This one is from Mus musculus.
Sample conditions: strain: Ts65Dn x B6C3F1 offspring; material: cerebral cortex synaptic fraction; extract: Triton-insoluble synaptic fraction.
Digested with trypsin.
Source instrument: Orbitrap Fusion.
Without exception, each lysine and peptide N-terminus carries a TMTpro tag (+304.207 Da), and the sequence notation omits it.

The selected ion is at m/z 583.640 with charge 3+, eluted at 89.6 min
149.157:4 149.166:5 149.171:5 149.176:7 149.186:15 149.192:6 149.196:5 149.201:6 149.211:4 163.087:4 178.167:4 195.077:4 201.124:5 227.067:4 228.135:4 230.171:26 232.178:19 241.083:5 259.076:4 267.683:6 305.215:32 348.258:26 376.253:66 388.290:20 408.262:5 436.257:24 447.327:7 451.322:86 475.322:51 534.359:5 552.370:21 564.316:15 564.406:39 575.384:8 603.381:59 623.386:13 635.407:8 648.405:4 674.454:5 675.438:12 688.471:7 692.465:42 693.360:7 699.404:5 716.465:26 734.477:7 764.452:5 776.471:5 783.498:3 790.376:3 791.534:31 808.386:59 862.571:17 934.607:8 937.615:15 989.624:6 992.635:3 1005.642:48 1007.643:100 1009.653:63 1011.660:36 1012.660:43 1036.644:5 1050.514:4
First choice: MQEDIEM(+15.99)TK
Certainty: very strong
Mods: oxidation on M7
Molecular formula: C61[13C]14H127N13[15N]4O25S2
Theoretical neutral mass: 1747.8982 Da
Explained intensity: 24%
Bonds covered: 7 of 8
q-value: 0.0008
Measured neutral mass: 1747.898 Da
Order not shown by the fragments: I5-E6
Identified fragments: 267.68 y2-H2O 2+, 305.22 cleaved tag, 408.26 a1, 436.26 b1, 451.32 y1, 534.36 y2-H2O, 552.37 y2, 564.32 b2, 635.41 y3-CH4SO, 693.36 b3, 699.40 y3, 764.45 y4-CH4SO, 790.38 b4-H2O, 808.39 b4, 1050.51 b6